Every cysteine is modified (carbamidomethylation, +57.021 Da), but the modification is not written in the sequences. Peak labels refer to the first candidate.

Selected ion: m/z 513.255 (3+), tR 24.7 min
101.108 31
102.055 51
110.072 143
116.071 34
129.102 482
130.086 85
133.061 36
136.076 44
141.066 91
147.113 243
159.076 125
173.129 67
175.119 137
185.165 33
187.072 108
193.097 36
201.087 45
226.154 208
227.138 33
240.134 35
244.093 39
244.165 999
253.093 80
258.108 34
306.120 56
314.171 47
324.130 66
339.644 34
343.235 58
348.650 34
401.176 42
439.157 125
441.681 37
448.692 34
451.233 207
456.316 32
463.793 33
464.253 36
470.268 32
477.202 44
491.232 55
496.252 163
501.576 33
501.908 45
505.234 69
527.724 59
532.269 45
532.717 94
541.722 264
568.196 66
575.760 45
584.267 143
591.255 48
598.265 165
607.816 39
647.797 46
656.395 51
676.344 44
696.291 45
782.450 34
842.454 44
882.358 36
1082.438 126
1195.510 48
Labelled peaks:
147.113 y1 +K
244.165 y2 +P
343.235 y3 +V
456.316 y4 +I
656.395 y6 +AE
842.454 y8 +GE
607.816 y11++ +DEK
676.344 y12++ +H
451.233 y12+++
187.072 b2 +GE
324.130 b3 +H
439.157 b4 +D
568.196 b5 +E
696.291 b6 +K
348.650 b6++
882.358 b8 +GE
441.681 b8++
477.202 b9++ +A
1082.438 b10 +E
541.722 b10++
1195.510 b11 +I
598.265 b11++
647.797 b12++ +V
129.102 y1-H2O
130.086 y1-NH3
226.154 y2-H2O
227.138 y2-NH3
306.120 b3-H2O
339.644 b6-H2O++
532.717 b10-H2O++
159.076 a2
201.087 int(EA)
253.093 int(HD)
258.108 int(GEA)
314.171 int(AEI)
101.108 imm K
102.055 imm E
110.072 imm H
Putative IDs:
1) GEHDEKGEAEIVPK (99%)
Modifications: none
Molecular formula: C65H104N18O25
Explained intensity: 75%
Bond coverage: 11 of 13
Residues whose order the peaks leave open: G1-E2, G7-E8

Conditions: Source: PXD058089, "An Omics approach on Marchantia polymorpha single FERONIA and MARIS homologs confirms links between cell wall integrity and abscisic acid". Species of origin: Marchantia polymorpha. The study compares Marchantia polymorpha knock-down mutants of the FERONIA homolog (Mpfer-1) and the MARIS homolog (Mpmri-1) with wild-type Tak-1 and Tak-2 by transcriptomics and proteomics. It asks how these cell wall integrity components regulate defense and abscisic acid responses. The sample: run type: fraction series; material: thallus with rhizoids; pooled conditions: Tak-1, Tak-2, Mpfer-1, Mpmri-1; extract: strong cation exchange fractionation; fraction: SCX fraction 7. Protease used: trypsin. Run on Q Exactive Plus, fragmented with HCD.